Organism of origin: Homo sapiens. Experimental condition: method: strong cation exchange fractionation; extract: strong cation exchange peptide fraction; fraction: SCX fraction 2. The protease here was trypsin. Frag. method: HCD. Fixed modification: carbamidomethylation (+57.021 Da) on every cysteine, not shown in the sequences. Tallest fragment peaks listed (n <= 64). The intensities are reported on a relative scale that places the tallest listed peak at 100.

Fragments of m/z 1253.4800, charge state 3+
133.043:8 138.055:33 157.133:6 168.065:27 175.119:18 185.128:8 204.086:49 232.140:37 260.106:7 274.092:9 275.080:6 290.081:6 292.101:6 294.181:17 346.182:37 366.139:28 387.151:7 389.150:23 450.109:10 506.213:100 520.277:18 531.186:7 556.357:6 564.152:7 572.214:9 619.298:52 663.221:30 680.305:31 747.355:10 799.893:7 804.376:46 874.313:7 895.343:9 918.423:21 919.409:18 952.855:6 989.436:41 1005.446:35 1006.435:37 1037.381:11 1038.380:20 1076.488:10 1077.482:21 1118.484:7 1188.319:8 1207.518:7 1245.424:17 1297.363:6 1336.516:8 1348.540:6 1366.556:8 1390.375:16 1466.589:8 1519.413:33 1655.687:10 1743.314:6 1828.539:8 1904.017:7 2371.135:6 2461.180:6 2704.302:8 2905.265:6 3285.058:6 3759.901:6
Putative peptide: VCECNPNYTGSACDCSLDTSTCEASN[+0.9840]GQICNGR
Confidence in the match: 98%
Theoretical neutral mass: 3757.4113 Da
Error: +1.8 ppm
Explained intensity: 47%
Cleavages seen: 17 of 32
Source protein: Integrin beta-1 (ITGB1, P05556)
Organism: Homo sapiens
Identified fragments:
133.043 8 imm(C(cam))
138.055 33 ?
157.133 6 ?
168.065 27 ?
175.119 18 y1
185.128 8 ?
204.086 49 ?
232.140 37 y2
260.106 7 b2
274.092 9 ?
275.080 6 int CN
290.081 6 int CE
292.101 6 ?
294.181 17 ?
346.182 37 y3
366.139 28 ?
387.151 7 ?
389.150 23 b3
450.109 10 int CEC
506.213 100 y4
520.277 18 ?
531.186 7 ?
556.357 6 ?
564.152 7 int CECN
572.214 9 ?
619.298 52 y5
663.221 30 b5
680.305 31 ?
747.355 10 y6
799.893 7 ?
804.376 46 y7
874.313 7 b7
895.343 9 ?
918.423 21 ?
919.409 18 y8
952.855 6 ?
989.436 41 ?
1005.446 35 ?
1006.435 37 y9
1037.381 11 b8
1038.380 20 ?
1076.488 10 ?
1077.482 21 y10
1118.484 7 ?
1188.319 8 ?
1207.518 7 ?
1245.424 17 ?
1297.363 6 ?
1336.516 8 ?
1348.540 6 y12-H2O
1366.556 8 y12
1390.375 16 ?
1466.589 8 ?
1519.413 33 ?
1655.687 10 y15
1743.314 6 ?
1828.539 8 ?
1904.017 7 ?
2371.135 6 ?
2461.180 6 ?
2704.302 8 ?
2905.265 6 ?
3285.058 6 ?
3759.901 6 ?